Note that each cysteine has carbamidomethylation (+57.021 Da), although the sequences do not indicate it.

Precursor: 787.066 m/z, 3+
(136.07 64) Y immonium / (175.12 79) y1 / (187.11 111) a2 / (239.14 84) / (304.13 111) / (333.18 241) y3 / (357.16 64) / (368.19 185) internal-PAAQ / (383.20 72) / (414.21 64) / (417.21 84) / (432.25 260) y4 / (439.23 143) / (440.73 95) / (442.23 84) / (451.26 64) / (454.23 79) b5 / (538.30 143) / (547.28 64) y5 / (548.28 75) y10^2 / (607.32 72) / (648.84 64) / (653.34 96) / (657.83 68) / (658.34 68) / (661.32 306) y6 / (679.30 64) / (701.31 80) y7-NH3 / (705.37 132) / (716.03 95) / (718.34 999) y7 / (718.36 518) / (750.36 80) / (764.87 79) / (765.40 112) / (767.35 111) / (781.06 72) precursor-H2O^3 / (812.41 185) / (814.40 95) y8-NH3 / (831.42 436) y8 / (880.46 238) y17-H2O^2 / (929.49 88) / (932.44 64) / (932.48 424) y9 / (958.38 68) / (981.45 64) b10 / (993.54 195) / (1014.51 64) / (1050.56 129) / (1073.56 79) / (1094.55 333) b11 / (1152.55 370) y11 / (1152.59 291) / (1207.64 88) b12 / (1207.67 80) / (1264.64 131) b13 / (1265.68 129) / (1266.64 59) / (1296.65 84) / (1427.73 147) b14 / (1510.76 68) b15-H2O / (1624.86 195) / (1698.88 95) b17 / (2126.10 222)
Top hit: DVPAAQAVDNILGYTIGNDVSAR (99%)
Mods: none | Chemical formula: C101H163N29O36 | Bond coverage: 13 of 22 | Precursor neutral mass: 2358.176 Da

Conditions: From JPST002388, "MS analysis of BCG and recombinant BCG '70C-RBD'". Recorded for this sample: organism: Mycobacterium bovis BCG; medium: Sauton medium; extract: SDS-PAGE gel band, in-gel trypsin digest. The proteins were cleaved with trypsin. Instrument used: TripleTOF 5600.